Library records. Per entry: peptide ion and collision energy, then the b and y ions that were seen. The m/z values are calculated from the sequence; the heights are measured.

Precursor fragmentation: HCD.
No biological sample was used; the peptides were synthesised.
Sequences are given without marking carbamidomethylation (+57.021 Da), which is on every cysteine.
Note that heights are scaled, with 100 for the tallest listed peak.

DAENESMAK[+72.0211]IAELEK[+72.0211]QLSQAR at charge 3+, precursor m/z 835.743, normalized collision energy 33
pk 175.1190 28 y1
pk 187.0713 24 b2
pk 246.1561 34 y2
pk 316.1139 13 b3
pk 374.2146 26 y3
pk 430.1569 8 b4
pk 451.7563 9 y7^2
pk 461.2467 100 y4
pk 516.2776 4 y8^2
pk 524.7162 7 b9^2
pk 559.1995 17 b5
pk 574.3307 53 y5
pk 581.2582 3 b10^2
pk 646.2314 8 b6
pk 702.3893 69 y6
pk 777.2720 7 b7
pk 848.3091 20 b8
pk 902.5054 75 y7
pk 1031.5480 79 y8
pk 1048.4252 22 b9
pk 1144.6321 42 y9
pk 1161.5093 7 b10
pk 1232.5464 6 b11
pk 1273.6747 37 y10
pk 1344.7118 50 y11
pk 1361.5890 4 b12
pk 1457.7958 20 y12

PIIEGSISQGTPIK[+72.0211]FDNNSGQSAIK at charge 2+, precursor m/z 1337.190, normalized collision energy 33
pk 147.1128 13 y1
pk 211.1441 100 b2
pk 260.1969 9 y2
pk 324.2282 72 b3
pk 331.2340 29 y3
pk 510.2922 14 b5
pk 597.3243 69 b6
pk 710.4083 13 b7

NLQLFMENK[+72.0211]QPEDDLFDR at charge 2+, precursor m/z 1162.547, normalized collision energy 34
pk 175.1190 60 y1
pk 228.1343 39 b2
pk 290.1459 18 y2
pk 356.1928 67 b3
pk 469.2769 17 b4
pk 550.2984 32 y4
pk 665.3253 30 y5
pk 1006.4476 100 y8
pk 1134.5062 30 y9

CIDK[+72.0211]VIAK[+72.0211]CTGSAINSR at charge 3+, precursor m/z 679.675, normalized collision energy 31
pk 175.1190 100 y1
pk 262.1510 16 y2
pk 352.6879 8 y7^2
pk 376.1939 24 y3
pk 436.7310 2 b7^2
pk 489.2780 20 y4
pk 560.3151 44 y5
pk 647.3471 17 y6
pk 688.3334 19 b5
pk 704.3686 71 y7
pk 724.8799 3 y13^2
pk 805.4163 25 y8
pk 872.4546 8 b7
pk 938.9935 1 y16^2
pk 1072.5707 16 b8
pk 1477.7025 4 b12

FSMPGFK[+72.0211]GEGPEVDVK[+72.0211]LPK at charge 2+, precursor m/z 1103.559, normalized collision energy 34
pk 147.1128 64 y1
pk 235.1077 25 b2
pk 244.1656 100 y2
pk 357.2496 40 y3
pk 557.3657 23 y4
pk 656.4341 32 y5
pk 1153.6464 44 y10
pk 1339.7103 64 y12